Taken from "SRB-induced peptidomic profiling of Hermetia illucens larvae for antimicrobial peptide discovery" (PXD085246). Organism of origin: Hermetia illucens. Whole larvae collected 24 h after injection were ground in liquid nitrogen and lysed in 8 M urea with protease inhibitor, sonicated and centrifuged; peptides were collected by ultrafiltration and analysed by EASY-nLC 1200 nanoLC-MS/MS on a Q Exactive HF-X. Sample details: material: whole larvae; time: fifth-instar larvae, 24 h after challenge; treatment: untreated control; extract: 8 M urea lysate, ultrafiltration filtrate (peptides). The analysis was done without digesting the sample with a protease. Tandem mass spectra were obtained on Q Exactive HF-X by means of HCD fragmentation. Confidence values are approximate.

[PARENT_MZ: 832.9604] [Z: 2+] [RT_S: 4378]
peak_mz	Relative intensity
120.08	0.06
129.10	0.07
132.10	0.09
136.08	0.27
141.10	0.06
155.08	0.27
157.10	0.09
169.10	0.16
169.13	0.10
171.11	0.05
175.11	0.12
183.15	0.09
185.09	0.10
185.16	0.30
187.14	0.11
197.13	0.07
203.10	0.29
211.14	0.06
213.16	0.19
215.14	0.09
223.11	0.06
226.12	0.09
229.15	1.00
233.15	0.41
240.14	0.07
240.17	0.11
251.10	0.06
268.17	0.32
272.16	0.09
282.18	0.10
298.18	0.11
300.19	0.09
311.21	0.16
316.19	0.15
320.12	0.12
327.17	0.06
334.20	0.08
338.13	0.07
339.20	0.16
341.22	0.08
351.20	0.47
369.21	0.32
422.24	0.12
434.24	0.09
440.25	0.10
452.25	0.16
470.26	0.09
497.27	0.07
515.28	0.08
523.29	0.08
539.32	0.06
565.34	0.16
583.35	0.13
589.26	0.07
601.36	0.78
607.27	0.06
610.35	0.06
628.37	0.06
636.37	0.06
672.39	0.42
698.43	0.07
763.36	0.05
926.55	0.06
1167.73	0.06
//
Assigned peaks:
* 132.10 = y1
* 233.15 = y2
* 334.20 = y3
* 601.36 = y6
* 672.39 = y7
* 213.16 = b2
* 300.19 = b3
* 215.14 = y2-H2O
* 316.19 = y3-H2O
* 583.35 = y6-H2O
* 282.18 = b3-H2O
* 369.21 = b4-H2O
* 185.16 = a2
* 226.12 = internal APG
* 268.17 = internal VAP
* 272.16 = internal GLT
* 320.12 = internal SSY-H2O
* 338.13 = internal SSY
* 339.20 = internal APGL
* 341.22 = internal LGVA
* 470.26 = internal PGLTT
* 136.08 = imm. Y
Plausible peptides:
  LVSSYSSLGVAPGLTTI | 90%
Molecular formula: C75H125N17O25; Monoisotopic mass: 1663.9033 Da; Share of listed intensity explained: 46%; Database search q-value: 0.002; Taxon: Hermetia illucens; Order taken from the database: L1-V2, S4-V10, P12-L14